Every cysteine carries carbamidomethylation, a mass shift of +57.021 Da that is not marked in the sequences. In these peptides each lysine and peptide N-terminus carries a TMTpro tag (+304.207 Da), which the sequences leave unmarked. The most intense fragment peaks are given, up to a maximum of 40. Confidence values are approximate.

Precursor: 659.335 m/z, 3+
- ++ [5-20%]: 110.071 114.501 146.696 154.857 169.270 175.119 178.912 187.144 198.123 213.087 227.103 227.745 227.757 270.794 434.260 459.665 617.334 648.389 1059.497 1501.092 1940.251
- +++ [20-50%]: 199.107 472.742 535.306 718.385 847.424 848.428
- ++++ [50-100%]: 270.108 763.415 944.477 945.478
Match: ETLDPGDPETNNTIR (99%)
Mods: only the fixed ones
Explained intensity: 69%
Cleavages seen: 10 of 14
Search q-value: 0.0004
Taxon: Homo sapiens
Annotation:
* 175.119 = y1
* 199.107 = PE-CO internal
* 213.087 = DP internal
* 227.103 = PE internal
* 270.108 = DPG internal
* 434.260 = b1
* 472.742 = y8^2+
* 535.306 = b2
* 617.334 = y5
* 648.389 = b3
* 718.385 = y6
* 763.415 = b4
* 847.424 = y7
* 848.428 = y7 isotope
* 944.477 = y8
* 1059.497 = y9

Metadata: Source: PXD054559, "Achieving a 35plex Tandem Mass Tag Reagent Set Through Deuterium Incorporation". Organism: Homo sapiens. Experimental condition: material: cells. Digestion: trypsin. Tandem mass spectra were obtained by HCD.